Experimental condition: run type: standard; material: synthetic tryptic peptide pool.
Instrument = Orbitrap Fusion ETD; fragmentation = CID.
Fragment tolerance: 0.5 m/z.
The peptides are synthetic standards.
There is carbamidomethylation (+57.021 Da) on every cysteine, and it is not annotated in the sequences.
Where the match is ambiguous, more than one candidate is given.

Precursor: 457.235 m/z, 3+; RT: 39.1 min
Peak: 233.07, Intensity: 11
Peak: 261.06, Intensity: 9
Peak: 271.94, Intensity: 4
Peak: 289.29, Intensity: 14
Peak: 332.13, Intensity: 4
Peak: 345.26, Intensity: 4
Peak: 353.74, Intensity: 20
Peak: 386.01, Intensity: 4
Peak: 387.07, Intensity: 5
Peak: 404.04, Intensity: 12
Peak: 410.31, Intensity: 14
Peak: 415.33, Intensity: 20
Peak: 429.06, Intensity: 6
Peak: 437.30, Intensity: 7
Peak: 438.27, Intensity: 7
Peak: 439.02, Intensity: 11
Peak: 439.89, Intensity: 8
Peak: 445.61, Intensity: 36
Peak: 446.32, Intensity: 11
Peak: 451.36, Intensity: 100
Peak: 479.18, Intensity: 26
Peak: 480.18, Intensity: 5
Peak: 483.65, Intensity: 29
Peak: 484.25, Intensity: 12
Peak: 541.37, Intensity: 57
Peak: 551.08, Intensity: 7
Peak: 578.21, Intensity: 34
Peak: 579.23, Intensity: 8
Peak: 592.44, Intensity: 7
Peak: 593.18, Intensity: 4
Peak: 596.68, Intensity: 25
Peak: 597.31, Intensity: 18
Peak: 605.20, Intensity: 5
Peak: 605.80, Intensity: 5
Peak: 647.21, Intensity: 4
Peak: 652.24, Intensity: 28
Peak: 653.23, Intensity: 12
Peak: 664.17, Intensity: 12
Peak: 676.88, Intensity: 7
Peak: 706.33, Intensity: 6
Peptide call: CQDFLKVFQGK 0.99
Mods: only the fixed ones | Bonds covered: 8 of 10 | Measured neutral mass: 1368.683 Da | Residues the ladder does not order: Q9-K11
Peak assignments: 451.36: parent-H2O+++; 541.37: y9++; 578.21: y5; 483.65: y8++; 479.18: y4; 353.74: y6++; 410.31: y7++; 664.17: b5; 404.04: b3; 446.32: b7++; 261.06: a2; 579.23: y5 iso1; 551.08: b4; 706.33: y6; 387.07: b3-NH3; 480.18: y4 iso1; 605.20: y10++; 647.21: b5-NH3; 386.01: b3-H2O; 271.94: b2-NH3; 332.13: y3